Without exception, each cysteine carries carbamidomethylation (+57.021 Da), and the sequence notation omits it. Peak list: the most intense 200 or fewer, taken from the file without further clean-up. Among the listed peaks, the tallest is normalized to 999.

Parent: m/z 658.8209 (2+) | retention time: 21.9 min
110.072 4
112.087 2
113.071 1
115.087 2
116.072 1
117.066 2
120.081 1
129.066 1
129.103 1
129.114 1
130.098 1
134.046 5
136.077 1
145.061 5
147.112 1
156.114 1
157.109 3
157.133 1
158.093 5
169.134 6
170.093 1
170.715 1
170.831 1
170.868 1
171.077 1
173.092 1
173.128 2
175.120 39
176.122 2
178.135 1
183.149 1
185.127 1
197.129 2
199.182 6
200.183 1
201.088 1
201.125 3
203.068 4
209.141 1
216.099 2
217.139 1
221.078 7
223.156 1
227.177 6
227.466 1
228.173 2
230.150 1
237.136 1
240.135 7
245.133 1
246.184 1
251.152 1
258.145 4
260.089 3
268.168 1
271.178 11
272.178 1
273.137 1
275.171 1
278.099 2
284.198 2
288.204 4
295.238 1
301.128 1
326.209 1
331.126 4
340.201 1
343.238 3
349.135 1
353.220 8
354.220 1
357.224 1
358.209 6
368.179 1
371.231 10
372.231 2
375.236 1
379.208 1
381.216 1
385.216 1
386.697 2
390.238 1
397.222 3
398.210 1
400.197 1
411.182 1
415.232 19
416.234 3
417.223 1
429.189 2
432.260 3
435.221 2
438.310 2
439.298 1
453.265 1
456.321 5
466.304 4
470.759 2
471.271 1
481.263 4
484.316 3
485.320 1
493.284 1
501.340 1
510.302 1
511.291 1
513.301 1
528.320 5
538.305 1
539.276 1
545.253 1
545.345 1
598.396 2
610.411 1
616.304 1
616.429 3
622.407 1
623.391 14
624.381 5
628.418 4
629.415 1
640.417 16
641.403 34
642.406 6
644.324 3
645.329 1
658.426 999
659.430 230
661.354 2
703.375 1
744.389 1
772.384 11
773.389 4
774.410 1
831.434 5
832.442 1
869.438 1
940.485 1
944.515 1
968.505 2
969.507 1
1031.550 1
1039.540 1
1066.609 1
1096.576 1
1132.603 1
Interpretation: LMVHYQPVAGSD
Assignment confidence: very high, 99%
Formula: C58H89N15O18S | Error: +3.2 ppm | Explained intensity: 4% | Protein match: Triacylglycerol hydrolase DDHD2 (DDHD2, O94830) | Observed mass: 1315.627 Da | Termini: one end was not made by the enzyme | Order not shown by the fragments: L1-M2, V3-H4
What each peak is: 110.072 Imm-H, 134.046 y1+, 136.077 Imm-Y, 203.068 y2-H2O+, 217.139 a2+, 221.078 y2+, 245.133 b2+, 260.089 y3-H2O+, 278.099 y3+, 331.126 y4-H2O+, 349.135 y4+, 386.697 b6++, 435.221 b7++, 453.265 a4+, 481.263 b4+, 545.253 y6+, 644.324 b5+, 645.329 b5+ iso1, 744.389 a6+, 772.384 b6+, 773.389 b6+ iso1, 869.438 b7+, 968.505 b8+, 969.507 b8+ iso1, 1039.540 b9+

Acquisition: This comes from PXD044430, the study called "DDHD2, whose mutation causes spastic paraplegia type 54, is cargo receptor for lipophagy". Sample: Homo sapiens. Conditions of this sample: strain: 293T; material: cell lysate; genotype: FLAG-DDHD2 overexpression; treatment: oleic acid; extract: anti-FLAG immunoprecipitation. The protease here was trypsin. Spectra were recorded on Orbitrap Fusion Lumos using HCD fragmentation.